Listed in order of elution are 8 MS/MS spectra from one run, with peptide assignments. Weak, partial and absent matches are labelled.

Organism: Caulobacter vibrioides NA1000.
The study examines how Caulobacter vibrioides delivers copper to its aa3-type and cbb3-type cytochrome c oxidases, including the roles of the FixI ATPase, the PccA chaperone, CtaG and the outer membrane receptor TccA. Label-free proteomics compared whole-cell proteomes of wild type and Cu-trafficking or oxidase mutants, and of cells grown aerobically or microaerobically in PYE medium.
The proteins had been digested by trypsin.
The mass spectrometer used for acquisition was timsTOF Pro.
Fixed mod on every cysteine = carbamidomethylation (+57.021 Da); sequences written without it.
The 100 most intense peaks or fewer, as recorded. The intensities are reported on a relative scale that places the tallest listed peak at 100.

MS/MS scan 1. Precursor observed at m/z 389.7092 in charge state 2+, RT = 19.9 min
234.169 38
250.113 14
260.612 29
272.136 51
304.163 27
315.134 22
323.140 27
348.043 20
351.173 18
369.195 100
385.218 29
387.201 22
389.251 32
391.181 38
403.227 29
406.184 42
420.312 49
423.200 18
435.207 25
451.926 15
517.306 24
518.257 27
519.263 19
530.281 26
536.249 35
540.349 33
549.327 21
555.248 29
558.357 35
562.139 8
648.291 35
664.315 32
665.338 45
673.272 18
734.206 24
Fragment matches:
| m/z | ion |
|---|---|
| 665.338 | y6 |
| 648.291 | y6-NH3 |
| 403.227 | y4 |
| 385.218 | y4-H2O |
| 518.257 | y5 |
| 519.263 | y5 13C |
Possible peptides:
1) LFDAQGK (45%)
2) IFDAQGK (45%)
The I/L forms fit the peaks equally well.
Precursor neutral mass: 777.404 Da

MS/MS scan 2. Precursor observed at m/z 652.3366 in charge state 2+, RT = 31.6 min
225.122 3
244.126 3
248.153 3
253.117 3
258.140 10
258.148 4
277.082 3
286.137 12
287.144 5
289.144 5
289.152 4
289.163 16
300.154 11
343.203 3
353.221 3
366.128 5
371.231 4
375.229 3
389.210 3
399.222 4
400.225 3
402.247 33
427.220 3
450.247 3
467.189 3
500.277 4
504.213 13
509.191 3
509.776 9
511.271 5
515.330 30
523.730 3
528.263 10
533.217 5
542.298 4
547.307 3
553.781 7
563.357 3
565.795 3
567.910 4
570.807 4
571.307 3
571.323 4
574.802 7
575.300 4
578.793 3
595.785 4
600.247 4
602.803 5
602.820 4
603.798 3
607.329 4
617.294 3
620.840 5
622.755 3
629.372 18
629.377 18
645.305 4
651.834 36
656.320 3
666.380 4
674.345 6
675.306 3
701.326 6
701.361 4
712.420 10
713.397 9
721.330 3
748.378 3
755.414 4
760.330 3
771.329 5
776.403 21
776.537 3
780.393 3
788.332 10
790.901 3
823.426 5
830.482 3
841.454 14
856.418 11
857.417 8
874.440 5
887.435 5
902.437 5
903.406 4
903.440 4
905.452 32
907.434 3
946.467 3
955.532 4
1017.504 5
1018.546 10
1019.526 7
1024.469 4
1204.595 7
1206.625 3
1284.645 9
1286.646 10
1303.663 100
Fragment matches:
| m/z | ion |
|---|---|
| 1303.663 | precursor |
| 402.247 | y3 |
| 905.452 | y7 |
| 515.330 | y4 |
| 776.403 | y6 |
| 629.372 | y5 |
| 289.163 | y2 |
| 841.454 | y7-CH4SO |
| 504.213 | int(LEM(ox)N) |
| 286.137 | b3 |
| 300.154 | int(GEL) |
| 1018.546 | y8 |
| 528.263 | b5 |
| 509.776 | y8 2+ |
| 1204.595 | y10 |
| 771.329 | b7-H2O |
| 602.803 | y10 2+ |
| 874.440 | a8 |
| 902.437 | b8 |
| 887.435 | y7-H2O |
| 399.222 | b4 |
| 371.231 | a4 |
| 258.148 | a3 |
| 570.807 | y10-CH4SO 2+ |
| 903.440 | b8 13C |
| 675.306 | b6 |
| 571.307 | y10-CH4SO 2+ 13C |
Possible peptides:
1) VGELEM(ox)NLINR (99%)
Modifications: oxidation on M6
Precursor error: -1.2 ppm
Intensity explained: 51%
Precursor neutral mass: 1302.659 Da

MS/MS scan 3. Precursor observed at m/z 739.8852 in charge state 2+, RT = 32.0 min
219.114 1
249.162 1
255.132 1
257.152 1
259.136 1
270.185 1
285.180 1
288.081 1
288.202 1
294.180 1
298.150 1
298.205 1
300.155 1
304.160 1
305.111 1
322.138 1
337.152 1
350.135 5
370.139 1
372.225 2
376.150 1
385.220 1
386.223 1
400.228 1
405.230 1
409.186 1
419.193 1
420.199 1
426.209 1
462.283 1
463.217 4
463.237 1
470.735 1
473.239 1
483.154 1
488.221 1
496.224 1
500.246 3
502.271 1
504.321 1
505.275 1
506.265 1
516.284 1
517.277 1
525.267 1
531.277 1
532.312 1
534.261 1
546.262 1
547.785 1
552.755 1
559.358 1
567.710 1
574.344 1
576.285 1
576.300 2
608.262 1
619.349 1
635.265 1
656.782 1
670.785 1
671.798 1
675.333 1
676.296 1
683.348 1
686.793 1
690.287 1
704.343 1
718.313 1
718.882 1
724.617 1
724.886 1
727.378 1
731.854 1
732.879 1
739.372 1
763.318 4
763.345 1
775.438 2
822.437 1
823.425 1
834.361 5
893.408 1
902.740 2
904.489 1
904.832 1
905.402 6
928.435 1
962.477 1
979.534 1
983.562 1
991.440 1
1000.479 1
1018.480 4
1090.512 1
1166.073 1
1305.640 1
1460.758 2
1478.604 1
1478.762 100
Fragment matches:
| m/z | ion |
|---|---|
| 1478.762 | precursor |
| 500.246 | b4 |
| 775.438 | y7 |
| 372.225 | y3-NH3 |
| 979.534 | y9 |
| 904.489 | y8-H2O |
| 559.358 | y5 |
| 496.224 | b9 2+ |
| 385.220 | b3 |
| 704.343 | b6 |
| 547.785 | y10 2+ |
| 683.348 | y12 2+ |
| 991.440 | b9 |
| 259.136 | y2-NH3 |
| 962.477 | y9-NH3 |
| 1090.512 | b10 |
Possible peptides:
1) LRDDGFSEAVLTR (60%)
Precursor neutral mass: 1477.756 Da

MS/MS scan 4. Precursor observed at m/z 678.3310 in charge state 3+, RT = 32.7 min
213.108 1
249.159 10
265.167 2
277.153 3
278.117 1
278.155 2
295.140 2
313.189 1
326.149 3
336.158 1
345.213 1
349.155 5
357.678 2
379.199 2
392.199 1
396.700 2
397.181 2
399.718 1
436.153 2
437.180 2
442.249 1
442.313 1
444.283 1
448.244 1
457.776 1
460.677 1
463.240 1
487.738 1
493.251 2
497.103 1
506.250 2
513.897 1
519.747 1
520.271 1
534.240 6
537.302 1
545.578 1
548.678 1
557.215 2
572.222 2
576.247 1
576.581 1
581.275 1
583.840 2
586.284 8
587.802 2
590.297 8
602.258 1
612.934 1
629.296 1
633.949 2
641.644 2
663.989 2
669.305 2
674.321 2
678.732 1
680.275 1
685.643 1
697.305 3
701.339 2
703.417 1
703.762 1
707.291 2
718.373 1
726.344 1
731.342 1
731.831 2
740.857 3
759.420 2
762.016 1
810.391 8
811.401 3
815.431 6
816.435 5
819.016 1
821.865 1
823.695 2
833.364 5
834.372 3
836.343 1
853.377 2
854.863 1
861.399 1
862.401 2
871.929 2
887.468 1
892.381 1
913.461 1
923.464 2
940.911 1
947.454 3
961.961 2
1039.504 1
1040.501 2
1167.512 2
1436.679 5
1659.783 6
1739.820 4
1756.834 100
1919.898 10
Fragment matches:
| m/z | ion |
|---|---|
| 1756.834 | y15 |
| 1919.898 | y16 |
| 249.159 | a2 |
| 586.284 | y15 3+ |
| 810.391 | b7 |
| 590.297 | y5 |
| 534.240 | int(PNNAH) |
| 1659.783 | y14 |
| 1739.820 | y15-NH3 |
| 697.305 | int(PNNAHY) |
| 947.454 | y8 |
| 277.153 | b2 |
| 811.401 | b7 13C |
| 326.149 | int(PNN) |
| 397.181 | b7-NH3 2+ |
| 379.199 | y3 |
| 493.251 | y4 |
| 701.339 | y6-H2O |
Possible peptides:
1) IYPNNAHYLIDEPNTMK (99%)
Modifications: none
Precursor error: -0.6 ppm
Intensity explained: 57%
Precursor neutral mass: 2031.971 Da

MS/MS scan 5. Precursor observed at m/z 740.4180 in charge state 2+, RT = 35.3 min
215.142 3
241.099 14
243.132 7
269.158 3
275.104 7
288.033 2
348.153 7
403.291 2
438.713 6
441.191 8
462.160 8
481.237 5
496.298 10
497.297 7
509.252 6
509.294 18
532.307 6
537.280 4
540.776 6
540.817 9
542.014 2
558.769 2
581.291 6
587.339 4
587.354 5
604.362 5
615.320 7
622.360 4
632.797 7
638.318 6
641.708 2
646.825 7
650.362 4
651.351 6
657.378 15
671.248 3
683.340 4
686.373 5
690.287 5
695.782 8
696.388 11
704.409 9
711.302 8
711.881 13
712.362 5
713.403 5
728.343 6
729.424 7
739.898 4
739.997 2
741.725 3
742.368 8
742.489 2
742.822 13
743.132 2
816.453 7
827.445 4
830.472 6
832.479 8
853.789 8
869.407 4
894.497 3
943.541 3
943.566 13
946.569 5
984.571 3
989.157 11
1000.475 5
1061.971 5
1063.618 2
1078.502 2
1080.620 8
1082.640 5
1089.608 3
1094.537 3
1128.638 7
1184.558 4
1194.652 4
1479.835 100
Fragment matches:
| m/z | ion |
|---|---|
| 1479.835 | precursor |
| 943.566 | y9 |
| 540.817 | y10 2+ |
| 1080.620 | y10 |
| 729.424 | y7 |
| 532.307 | y10-NH3 2+ |
| 830.472 | y8 |
| 587.354 | y5 |
| 650.362 | b6 |
| 537.280 | b5 |
Possible peptides:
1) TNALHLTAAGEILR (90%)
Modifications: none
Precursor error: +0.6 ppm
Intensity explained: 29%
Precursor neutral mass: 1478.821 Da

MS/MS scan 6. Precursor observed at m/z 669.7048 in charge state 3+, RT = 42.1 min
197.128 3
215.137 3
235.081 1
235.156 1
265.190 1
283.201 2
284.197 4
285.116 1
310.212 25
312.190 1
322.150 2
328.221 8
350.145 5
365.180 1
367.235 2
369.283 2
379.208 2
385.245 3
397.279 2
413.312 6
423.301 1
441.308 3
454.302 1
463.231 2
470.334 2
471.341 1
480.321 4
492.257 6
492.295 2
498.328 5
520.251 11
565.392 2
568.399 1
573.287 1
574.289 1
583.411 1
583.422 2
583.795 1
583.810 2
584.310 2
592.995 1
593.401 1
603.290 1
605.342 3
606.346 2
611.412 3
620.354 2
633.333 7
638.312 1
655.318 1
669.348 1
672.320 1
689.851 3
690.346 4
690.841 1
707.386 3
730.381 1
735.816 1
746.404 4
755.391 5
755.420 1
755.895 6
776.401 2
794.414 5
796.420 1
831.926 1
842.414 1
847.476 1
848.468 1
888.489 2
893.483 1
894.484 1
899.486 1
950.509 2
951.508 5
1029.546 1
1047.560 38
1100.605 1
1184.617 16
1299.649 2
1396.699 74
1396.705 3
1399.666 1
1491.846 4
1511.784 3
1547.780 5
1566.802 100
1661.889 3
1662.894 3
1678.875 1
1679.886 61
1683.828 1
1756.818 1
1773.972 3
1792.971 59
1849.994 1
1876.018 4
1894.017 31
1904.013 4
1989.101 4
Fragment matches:
| m/z | ion |
|---|---|
| 1566.802 | y15 |
| 1396.699 | y13 |
| 1679.886 | y16 |
| 1792.971 | y17 |
| 1047.560 | y10 |
| 1894.017 | y18 |
| 310.212 | b3-H2O |
| 1184.617 | y11 |
| 328.221 | b3 |
| 413.312 | a4 |
| 755.895 | y14 2+ 13C |
| 350.145 | int(PDH) |
| 755.391 | y14 2+ |
| 498.328 | b5 |
| 794.414 | y7 |
| 480.321 | b5-H2O |
| 284.197 | int(LLG) |
| 1876.018 | y18-H2O |
| 611.412 | b6 |
| 385.245 | int(TLLG) |
| 215.137 | b2 |
| 689.851 | y13-H2O 2+ |
| 1661.889 | y16-H2O |
| 707.386 | y6 |
| 441.308 | b4 |
| 1662.894 | y16-H2O 13C |
| 197.128 | b2-H2O |
| 470.334 | a5 |
| 1299.649 | y12 |
| 888.489 | b17 2+ |
| 379.208 | y3 |
| 584.310 | y11-H2O 2+ 13C |
| 583.810 | y11-H2O 2+ |
| 950.509 | y9 |
| 463.231 | int(LPDH) |
| 583.422 | a6 |
| 492.295 | y4 |
| 397.279 | int(LLGL) |
| 620.354 | y5 |
| 776.401 | y7-H2O |
| 603.290 | int(PDHPGV) |
| 593.401 | b6-H2O |
| 471.341 | a5 13C |
| 893.483 | y8 |
| 423.301 | b4-H2O |
| 894.484 | y8 13C |
| 831.926 | y16-NH3 2+ |
| 1029.546 | y10-H2O |
Possible peptides:
1) ITLLGLPDHPGVSSQIFGR (99%)
Modifications: none
Precursor error: -1.2 ppm
Intensity explained: 83%
Precursor neutral mass: 2006.093 Da

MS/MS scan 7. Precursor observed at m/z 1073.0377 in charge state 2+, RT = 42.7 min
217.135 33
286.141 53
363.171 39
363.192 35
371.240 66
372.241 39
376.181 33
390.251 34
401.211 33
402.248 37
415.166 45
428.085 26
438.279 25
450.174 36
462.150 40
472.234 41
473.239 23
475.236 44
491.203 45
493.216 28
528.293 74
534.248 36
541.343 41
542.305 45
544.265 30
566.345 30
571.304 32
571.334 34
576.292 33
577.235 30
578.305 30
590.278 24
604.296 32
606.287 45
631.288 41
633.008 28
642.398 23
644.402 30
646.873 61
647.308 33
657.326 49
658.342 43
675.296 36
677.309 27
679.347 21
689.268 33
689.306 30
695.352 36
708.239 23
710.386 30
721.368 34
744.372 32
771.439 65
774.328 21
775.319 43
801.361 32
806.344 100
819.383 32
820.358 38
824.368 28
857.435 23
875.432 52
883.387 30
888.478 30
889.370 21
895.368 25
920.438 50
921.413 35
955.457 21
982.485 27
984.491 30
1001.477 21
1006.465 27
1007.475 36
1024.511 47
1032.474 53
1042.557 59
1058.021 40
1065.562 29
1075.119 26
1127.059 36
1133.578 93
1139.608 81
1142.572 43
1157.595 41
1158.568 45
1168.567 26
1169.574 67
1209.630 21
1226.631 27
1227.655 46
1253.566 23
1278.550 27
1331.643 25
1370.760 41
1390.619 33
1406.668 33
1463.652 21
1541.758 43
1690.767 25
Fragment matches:
| m/z | ion |
|---|---|
| 1139.608 | y11 |
| 371.240 | y3 |
| 771.439 | y7 |
| 1042.557 | y10 |
| 491.203 | b4 |
| 1541.758 | y15 |
| 541.343 | y5 |
| 820.358 | b7 |
| 1007.475 | y19-H2O 2+ |
| 376.181 | b3 |
| 217.135 | a2 |
| 576.292 | a5 |
| 604.296 | b5 |
| 1006.465 | b9 |
| 1226.631 | y12 |
| 642.398 | y6 |
| 1209.630 | y12-NH3 |
Possible peptides:
1) IMMDITDVSPGDVETGLPVR (99%)
Modifications: none
Precursor error: +5.4 ppm
Intensity explained: 19%
Precursor neutral mass: 2144.061 Da

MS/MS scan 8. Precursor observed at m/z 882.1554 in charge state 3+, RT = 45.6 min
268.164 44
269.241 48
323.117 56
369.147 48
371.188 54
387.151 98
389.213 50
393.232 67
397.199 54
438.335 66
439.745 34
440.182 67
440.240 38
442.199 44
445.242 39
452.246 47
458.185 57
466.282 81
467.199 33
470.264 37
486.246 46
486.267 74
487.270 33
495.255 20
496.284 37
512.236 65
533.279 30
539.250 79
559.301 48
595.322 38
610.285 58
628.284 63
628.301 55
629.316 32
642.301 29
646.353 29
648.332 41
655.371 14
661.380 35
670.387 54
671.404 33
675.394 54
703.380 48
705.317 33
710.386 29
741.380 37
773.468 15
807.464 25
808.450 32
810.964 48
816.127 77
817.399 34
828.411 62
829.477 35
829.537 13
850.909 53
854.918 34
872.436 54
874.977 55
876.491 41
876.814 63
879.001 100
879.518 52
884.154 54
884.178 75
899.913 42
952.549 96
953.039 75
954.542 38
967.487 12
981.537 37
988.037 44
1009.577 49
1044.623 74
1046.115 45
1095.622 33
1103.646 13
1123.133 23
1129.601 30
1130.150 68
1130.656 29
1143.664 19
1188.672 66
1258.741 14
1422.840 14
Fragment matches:
| m/z | ion |
|---|---|
| 879.001 | y18 2+ |
| 387.151 | b4 |
| 952.549 | y19 2+ |
| 539.250 | b6-H2O |
| 486.267 | y5 |
| 1044.623 | y21 2+ |
| 440.182 | b5-H2O |
| 610.285 | b7-H2O |
| 458.185 | b5 |
| 628.301 | b7 |
| 874.977 | b18-H2O 2+ |
| 670.387 | y7 |
| 389.213 | y4 |
| 369.147 | b4-H2O |
| 268.164 | int(PAV) |
| 988.037 | b20 2+ |
| 876.491 | precursor-NH3 3+ |
| 496.284 | y10 2+ |
| 741.380 | b8 |
| 829.477 | y17 2+ |
| 439.745 | y9 2+ |
| 487.270 | y5 13C |
| 1258.741 | y13 |
Possible peptides:
1) EAADAVALFVAEAKPAVLAHIAPQGGK (99%)
Modifications: none
Precursor error: +2.2 ppm
Intensity explained: 33%
Precursor neutral mass: 2643.444 Da